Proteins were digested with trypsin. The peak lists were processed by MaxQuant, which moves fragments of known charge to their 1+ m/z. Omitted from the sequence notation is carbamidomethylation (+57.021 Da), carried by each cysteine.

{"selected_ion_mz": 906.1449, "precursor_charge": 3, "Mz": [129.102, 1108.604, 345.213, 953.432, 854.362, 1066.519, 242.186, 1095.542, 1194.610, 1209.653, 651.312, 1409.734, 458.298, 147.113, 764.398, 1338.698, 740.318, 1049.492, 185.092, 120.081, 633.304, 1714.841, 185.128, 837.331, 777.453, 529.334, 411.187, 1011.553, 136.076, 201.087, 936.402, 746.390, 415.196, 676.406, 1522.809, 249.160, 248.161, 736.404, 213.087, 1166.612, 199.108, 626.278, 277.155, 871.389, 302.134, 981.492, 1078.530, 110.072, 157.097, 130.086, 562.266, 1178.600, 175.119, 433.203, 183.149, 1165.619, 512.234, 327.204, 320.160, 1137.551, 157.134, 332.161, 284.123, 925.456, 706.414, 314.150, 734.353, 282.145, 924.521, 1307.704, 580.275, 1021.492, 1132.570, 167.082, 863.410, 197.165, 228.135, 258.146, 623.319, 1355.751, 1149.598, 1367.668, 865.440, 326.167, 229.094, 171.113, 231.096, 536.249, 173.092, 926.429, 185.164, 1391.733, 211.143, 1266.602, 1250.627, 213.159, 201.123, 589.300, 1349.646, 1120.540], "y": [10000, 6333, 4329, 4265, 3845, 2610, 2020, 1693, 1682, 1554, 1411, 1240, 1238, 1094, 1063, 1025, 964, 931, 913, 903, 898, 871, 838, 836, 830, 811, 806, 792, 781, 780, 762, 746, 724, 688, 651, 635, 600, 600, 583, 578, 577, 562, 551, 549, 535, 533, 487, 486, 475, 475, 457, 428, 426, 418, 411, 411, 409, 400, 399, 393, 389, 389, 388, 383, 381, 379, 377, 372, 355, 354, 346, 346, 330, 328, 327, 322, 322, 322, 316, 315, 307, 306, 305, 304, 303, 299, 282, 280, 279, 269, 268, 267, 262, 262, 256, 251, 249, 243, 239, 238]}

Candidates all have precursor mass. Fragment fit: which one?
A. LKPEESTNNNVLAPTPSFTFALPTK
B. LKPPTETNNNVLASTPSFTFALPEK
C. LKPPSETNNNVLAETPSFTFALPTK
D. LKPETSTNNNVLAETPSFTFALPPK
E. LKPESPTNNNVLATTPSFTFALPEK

C fits best.

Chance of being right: 0.99
Peak annotations:
ion	m/z
immonium F	120.081
y1-18	129.102
y1-17	130.086
y1	147.113
b2	242.186
y2	248.161
int(PPS)	282.145
int(AET-18)	284.123
int(AET)	302.134
int(PSF-18)	314.150
int(TFA)	320.160
y3-18	327.204
int(PSF)	332.161
y3	345.213
int(PPSE)	411.187
y4	458.298
int(PPSET)	512.234
y5	529.334
int(PSFTF)	580.275
b11-17^2	589.300
int(PPSETN)	626.278
int(PSFTFA)	651.312
y6	676.406
y7	777.453
y8	924.521
b9	981.492
y9	1011.553
b10	1095.542
y10	1108.604
a11	1166.612
b11	1194.610
y11	1209.653
b12	1307.704
y12	1338.698
y13-18	1391.733
y13	1409.734
y14	1522.809